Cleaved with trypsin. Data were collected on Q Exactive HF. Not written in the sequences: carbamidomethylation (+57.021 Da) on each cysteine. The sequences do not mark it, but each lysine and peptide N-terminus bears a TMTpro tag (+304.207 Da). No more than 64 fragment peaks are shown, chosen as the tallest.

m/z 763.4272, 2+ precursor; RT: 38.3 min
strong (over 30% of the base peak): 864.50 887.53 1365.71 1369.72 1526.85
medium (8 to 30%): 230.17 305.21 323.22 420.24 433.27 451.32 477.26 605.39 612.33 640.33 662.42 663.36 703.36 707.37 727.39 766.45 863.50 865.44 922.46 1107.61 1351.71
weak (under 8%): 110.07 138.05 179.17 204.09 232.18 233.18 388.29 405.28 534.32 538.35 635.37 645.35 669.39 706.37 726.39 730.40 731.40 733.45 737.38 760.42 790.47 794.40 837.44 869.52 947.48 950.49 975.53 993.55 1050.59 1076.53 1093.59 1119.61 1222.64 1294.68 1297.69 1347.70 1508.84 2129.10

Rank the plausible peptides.
QTEPPMSK
ID confidence: 99%
Next best: -

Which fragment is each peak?
- 451.32: y1
- 538.35: y2
- 669.39: y3
- 766.45: y4
- 863.50: y5
- 1093.59: y7
- 433.27: b1
- 534.32: b2
- 663.36: b3
- 760.42: b4
- 645.35: b3-H2O
- 405.28: a1
- 635.37: a3
- 305.21: tag ion

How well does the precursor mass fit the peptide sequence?
m/z calculated: 763.4306. Resulting error: -4.5 ppm.

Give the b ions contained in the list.
b1, b2, b3 and b4.